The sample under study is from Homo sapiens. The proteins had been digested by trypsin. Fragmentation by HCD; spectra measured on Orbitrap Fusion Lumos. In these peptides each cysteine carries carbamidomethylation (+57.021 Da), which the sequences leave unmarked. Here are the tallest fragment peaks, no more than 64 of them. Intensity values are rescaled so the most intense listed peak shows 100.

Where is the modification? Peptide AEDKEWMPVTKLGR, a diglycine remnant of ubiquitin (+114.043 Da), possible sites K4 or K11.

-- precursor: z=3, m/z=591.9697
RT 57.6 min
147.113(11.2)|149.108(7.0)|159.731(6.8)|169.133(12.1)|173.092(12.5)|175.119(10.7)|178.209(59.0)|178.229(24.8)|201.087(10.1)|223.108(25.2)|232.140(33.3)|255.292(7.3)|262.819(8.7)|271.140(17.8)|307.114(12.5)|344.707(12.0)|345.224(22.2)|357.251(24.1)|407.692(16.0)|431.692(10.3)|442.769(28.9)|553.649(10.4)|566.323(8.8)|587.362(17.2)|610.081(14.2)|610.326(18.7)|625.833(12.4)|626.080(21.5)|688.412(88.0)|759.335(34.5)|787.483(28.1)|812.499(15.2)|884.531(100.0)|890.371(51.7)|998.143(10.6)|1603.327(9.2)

Supporting ion data: y5 at 688.412, y7 at 884.531 and b7 at 890.371. Fit: K11, not K4. With the modification at K11, the peptide reads AEDKEWMPVTK[GG]LGR.

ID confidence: confident, 99%
Peak labels:
175.119: y1
232.140: y2
345.224: y3
587.362: y4
688.412: y5
344.707: y5++
787.483: y6
884.531: y7
442.769: y7++
201.087: b2
759.335: b6
890.371: b7
173.092: a2